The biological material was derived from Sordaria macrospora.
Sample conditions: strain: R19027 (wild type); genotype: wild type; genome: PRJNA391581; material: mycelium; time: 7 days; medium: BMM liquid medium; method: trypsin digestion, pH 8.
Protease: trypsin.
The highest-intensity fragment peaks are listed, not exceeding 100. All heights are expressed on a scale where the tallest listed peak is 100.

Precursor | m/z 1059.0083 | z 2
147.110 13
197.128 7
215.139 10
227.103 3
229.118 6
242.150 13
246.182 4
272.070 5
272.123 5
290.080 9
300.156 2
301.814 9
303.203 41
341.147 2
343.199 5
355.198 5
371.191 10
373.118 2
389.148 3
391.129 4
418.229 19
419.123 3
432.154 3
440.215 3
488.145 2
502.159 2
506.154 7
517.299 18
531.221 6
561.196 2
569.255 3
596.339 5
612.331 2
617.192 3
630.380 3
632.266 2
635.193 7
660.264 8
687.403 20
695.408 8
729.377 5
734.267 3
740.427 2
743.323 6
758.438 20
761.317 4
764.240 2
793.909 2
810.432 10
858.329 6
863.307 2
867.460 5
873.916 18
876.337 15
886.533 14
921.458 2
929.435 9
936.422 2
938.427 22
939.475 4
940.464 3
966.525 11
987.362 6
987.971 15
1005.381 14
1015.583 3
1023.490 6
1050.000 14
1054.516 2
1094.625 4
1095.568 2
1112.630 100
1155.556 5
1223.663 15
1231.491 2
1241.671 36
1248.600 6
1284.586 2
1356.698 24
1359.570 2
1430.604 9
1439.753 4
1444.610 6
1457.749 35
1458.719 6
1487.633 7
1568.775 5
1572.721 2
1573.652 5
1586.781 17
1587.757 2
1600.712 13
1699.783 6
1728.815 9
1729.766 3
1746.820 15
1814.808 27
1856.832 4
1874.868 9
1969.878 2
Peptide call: AAVEC(+57.02)ETDEPEKAGIVDGVK
Probability correct: 99%
Elemental formula: C88H145N23O35S | Error: +1.2 ppm | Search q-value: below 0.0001 | Protein match: Uncharacterized protein (SMACR_08187, A0A8S8ZLK3) | Species: Sordaria macrospora | Measured neutral mass: 2116.002 Da
Fragment assignments: 227.10 is internal EP | 229.12 is internal VE | 242.15 is b3 | 246.18 is y2 | 272.07 is internal EC(+57.02)-H2O | 272.12 is internal VDG | 290.08 is internal EC(+57.02) | 300.16 is internal AVE | 303.20 is y3 | 343.20 is a4 | 355.20 is internal PEK | 371.19 is b4 | 373.12 is internal C(+57.02)ET-H2O | 389.15 is internal VEC(+57.02) | 391.13 is internal C(+57.02)ET | 418.23 is y4 | 419.12 is internal EC(+57.02)E | 506.15 is internal C(+57.02)ETD | 517.30 is y5 | 531.22 is b5 | 596.34 is internal PEKAGI | 612.33 is y12-H2O 2+ | 630.38 is y6 | 632.27 is a6 | 660.26 is b6 | 687.40 is y7 | 729.38 is y14 2+ | 740.43 is y8-H2O | 758.44 is y8 | 761.32 is b7 | 858.33 is b8-H2O | 873.92 is y16 2+ | 876.34 is b8 | 886.53 is y9 | 929.44 is y17-H2O 2+ | 936.42 is b18 2+ | 938.43 is y17 2+ | 987.36 is b9-H2O | 987.97 is y18 2+ | 1005.38 is b9 | 1015.58 is y10 | 1023.49 is y19 2+ | 1050.00 is precursor-H2O 2+ | 1094.63 is y11-H2O | 1112.63 is y11 | 1223.66 is y12-H2O | 1231.49 is b11 | 1241.67 is y12 | 1356.70 is y13 | 1359.57 is b12 | 1430.60 is b13 | 1439.75 is y14-H2O | 1457.75 is y14 | 1487.63 is b14 | 1568.78 is y15-H2O | 1572.72 is a15 | 1586.78 is y15 | 1600.71 is b15 | 1699.78 is b16 | 1728.82 is y16-H2O | 1746.82 is y16 | 1814.81 is b17